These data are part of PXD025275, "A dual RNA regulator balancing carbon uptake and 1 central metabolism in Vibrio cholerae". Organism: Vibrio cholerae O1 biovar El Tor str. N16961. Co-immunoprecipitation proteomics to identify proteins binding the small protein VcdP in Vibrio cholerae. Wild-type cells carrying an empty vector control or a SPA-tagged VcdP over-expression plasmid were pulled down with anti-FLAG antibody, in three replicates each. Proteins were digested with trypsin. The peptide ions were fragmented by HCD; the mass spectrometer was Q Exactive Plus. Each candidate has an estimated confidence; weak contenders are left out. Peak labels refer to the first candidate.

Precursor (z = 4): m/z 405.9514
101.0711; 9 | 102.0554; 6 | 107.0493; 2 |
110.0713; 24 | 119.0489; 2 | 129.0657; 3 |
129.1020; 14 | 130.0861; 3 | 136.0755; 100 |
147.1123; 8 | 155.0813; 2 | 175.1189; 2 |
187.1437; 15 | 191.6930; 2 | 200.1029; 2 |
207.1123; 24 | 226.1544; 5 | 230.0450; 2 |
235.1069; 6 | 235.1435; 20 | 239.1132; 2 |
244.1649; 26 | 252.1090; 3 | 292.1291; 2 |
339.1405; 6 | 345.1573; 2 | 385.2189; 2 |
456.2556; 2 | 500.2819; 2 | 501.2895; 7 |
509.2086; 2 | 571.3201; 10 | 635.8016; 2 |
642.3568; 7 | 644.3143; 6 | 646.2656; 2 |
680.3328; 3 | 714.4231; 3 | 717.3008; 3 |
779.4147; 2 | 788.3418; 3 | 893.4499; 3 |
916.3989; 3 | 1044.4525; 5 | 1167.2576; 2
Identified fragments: 147.11 [y1 +K] | 244.16 [y2 +P] | 500.28 [y4 +QQ] | 571.32 [y5 +A] | 642.36 [y6 +A] | 779.41 [y7 +H] | 893.45 [y8 +N] | 644.31 [y12++] | 129.10 [y1-H2O] | 130.09 [y1-NH3] | 226.15 [y2-H2O] | 635.80 [y12-NH3++] | 235.14 [a2] | 129.07 [internal-AG] | 200.10 [internal-AQ] | 207.11 [internal-YA-CO] | 235.11 [internal-YA] | 252.11 [internal-HN] | 292.13 [internal-YAG] | 101.07 [imm Q] | 102.06 [imm E] | 110.07 [imm H] | 136.08 [imm Y]
Top candidate: VYAGAEHNHAAQQPK
Probability: 99%
PTMs: none; Formula: C70H105N23O22; Calculated mass: 1619.7805 Da; Precursor mass error: -2.4 ppm; Matched intensity: 79%; Protein: Large ribosomal subunit protein uL13 (rplM, Q9KUF1); Position in protein: 124-138; Organism: Vibrio cholerae; Neutral mass: 1619.776 Da; Residues whose order the peaks leave open: V1-A3, G4-H7